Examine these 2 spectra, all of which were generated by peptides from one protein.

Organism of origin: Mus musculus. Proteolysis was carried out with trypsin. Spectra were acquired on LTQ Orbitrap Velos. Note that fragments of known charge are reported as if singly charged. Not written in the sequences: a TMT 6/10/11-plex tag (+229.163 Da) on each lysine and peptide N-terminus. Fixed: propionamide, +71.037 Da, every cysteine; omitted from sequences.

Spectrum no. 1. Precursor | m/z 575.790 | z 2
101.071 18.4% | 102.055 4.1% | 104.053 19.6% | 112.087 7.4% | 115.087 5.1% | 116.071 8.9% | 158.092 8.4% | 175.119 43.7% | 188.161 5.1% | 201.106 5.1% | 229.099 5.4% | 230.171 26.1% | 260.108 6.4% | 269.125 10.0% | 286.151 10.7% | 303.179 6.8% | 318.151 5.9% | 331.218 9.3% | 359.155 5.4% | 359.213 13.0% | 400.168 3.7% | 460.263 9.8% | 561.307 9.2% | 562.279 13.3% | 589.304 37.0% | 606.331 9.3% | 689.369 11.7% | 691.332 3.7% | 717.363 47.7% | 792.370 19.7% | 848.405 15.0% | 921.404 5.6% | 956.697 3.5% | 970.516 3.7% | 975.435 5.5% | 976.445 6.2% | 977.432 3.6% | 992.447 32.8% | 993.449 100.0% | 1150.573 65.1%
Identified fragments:
imm. Q 101.071
imm. E 102.055
imm. M 104.053
imm. R-NH3 112.087
y1-NH3 158.092
y1 175.119
intact tag 230.171
int QM 260.108
y2-NH3 286.151
y2 303.179
a1 331.218
int TEQ 359.155
b1 359.213
b2 460.263
a3 561.307
y4 562.279
b3 589.304
a4 689.369
b4 717.363
y6 792.370
b5 848.405
precursor 1150.573
Peptide call: ETEQMQR [99%]

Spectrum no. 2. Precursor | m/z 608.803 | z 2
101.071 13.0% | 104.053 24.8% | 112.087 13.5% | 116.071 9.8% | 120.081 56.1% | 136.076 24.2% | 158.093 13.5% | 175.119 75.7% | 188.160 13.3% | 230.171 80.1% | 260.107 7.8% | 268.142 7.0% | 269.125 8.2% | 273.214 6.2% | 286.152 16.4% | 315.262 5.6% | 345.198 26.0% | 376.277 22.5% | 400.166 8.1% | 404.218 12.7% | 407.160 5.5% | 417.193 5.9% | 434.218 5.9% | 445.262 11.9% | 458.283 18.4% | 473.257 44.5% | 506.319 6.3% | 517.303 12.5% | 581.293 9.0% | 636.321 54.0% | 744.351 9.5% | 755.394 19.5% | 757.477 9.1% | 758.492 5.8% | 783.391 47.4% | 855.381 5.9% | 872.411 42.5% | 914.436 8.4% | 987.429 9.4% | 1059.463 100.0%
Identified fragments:
imm. Q 101.071
imm. M 104.053
imm. R-NH3 112.087
imm. F 120.081
imm. Y 136.076
y1-NH3 158.093
y1 175.119
intact tag 230.171
int MQ 260.107
y2-NH3 286.152
b1 345.198
y3-NH3 417.193
y3 434.218
a2 445.262
b2 473.257
y4 581.293
b3 636.321
y5 744.351
a4 755.394
b4 783.391
y6-NH3 855.381
y6 872.411
b5 914.436
Peptide call: DQYFMQR [99%]

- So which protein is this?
  STE20-like serine/threonine-protein kinase (Slk, O54988).

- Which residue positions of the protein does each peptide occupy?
  DQYFMQR (1027-1033), ETEQMQR (1043-1049).

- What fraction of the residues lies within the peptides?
  Covered: 14 of 1233 residues = 1%.